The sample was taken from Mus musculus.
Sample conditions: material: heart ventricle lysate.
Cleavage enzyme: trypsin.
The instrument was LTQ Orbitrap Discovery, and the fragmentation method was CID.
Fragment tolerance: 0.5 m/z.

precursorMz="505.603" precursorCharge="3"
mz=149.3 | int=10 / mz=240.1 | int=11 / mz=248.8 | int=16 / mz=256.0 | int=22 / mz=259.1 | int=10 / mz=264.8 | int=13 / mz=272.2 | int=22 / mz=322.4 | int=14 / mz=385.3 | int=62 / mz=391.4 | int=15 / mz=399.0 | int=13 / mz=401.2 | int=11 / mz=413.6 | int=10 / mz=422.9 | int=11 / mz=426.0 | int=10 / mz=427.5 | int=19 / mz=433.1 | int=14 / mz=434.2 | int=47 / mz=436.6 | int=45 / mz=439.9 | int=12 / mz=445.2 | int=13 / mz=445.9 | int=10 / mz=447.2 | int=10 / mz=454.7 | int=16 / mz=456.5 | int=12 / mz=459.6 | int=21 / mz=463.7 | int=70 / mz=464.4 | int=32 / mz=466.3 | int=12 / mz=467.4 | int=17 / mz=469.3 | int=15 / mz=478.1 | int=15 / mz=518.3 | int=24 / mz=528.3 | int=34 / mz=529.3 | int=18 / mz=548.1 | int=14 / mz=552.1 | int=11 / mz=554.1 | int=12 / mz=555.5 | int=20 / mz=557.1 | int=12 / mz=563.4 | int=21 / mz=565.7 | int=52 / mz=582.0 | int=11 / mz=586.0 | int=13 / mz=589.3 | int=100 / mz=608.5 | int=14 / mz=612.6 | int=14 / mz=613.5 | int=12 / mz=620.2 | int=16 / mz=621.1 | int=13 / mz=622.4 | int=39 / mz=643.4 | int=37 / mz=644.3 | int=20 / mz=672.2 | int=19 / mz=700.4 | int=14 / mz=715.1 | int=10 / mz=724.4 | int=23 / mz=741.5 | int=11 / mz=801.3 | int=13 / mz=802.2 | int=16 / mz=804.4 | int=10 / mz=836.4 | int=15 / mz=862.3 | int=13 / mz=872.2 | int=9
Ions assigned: 272.2 is y2+, 385.3 is y3+, 528.3 is y4+, 643.4 is y5+, 463.7 is y8++, 518.3 is b4+, 589.3 is b5+, 801.3 is b7+, 401.2 is b7++, 436.6 is b8++, 565.7 is b10++, 622.4 is b11++, 259.1 is b2-NH3+, 644.3 is y5+ 13C
Rank 1: FKLEAPDADE(me)LPR, strong
Chemical formula: C68H107N17O22
Theoretical neutral mass: 1513.7777 Da
Matched intensity: 42%
Bond coverage: 7 of 12
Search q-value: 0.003
Organism: Mus musculus
Measured neutral mass: 1513.787 Da